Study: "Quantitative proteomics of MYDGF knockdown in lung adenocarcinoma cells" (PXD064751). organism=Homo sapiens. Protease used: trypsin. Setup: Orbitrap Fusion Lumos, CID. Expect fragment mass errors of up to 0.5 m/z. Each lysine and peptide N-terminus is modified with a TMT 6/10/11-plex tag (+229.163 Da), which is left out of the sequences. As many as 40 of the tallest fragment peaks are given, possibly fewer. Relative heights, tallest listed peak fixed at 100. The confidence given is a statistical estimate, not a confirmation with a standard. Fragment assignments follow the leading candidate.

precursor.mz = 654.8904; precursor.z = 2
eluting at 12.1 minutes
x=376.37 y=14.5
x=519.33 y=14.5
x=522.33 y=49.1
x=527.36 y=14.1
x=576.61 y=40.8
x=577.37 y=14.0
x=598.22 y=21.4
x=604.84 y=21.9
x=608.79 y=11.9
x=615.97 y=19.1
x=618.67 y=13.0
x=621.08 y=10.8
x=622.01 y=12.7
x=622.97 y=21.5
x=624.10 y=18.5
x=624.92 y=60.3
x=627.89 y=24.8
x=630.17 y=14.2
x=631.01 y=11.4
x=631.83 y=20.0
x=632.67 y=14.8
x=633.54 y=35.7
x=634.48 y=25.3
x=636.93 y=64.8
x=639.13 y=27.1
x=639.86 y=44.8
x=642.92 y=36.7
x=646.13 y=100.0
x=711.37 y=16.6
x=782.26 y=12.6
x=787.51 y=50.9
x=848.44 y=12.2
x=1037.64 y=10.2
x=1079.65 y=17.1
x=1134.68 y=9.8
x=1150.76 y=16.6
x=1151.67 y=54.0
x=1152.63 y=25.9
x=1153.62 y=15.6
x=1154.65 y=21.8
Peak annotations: 519.33 = b5++ | 522.33 = y4 | 646.13 = prec-H2O++ | 787.51 = b3 | 1037.64 = b5 | 1134.68 = b6
Best hit: AKEYSPR - 75%